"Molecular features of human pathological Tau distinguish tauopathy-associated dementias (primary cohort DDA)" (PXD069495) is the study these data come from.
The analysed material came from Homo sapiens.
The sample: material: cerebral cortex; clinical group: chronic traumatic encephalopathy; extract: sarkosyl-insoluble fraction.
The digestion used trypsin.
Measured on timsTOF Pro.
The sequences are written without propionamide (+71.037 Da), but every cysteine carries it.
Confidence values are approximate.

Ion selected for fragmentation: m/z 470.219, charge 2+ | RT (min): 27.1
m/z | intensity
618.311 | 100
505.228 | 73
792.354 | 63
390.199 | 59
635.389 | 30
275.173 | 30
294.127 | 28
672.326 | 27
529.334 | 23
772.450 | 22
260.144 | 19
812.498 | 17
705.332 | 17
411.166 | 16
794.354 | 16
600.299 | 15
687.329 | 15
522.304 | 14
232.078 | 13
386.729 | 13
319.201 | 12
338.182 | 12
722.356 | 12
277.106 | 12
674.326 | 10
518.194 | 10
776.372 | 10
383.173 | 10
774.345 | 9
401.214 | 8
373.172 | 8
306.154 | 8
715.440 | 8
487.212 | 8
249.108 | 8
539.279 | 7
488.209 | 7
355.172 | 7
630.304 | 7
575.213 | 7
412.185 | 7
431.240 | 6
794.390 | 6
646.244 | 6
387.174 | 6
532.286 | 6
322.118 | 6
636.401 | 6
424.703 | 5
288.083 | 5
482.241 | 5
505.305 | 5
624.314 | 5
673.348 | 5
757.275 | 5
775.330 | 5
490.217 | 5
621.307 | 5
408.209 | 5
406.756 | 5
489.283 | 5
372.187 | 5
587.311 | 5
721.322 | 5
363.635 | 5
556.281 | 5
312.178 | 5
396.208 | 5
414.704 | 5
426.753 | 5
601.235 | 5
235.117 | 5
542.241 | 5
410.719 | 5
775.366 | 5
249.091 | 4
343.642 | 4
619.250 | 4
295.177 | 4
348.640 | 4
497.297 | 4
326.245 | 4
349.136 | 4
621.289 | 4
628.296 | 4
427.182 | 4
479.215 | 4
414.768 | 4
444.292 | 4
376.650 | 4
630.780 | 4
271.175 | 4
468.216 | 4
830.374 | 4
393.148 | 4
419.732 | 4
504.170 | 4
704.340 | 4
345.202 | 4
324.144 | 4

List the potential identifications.
FCLDN[Deamidated]GAK 0.98

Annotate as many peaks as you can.
275.173 → y3
288.083 → DN[Deamidated]G internal
294.127 → a2
322.118 → b2
372.187 → y4-18
373.172 → y4-17
390.199 → y4
487.212 → y5-18
505.228 → y5
518.194 → CLDN[Deamidated] internal
600.299 → y6-18
618.311 → y6
774.345 → y7-18
775.330 → y7-17
792.354 → y7

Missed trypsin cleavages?
None present.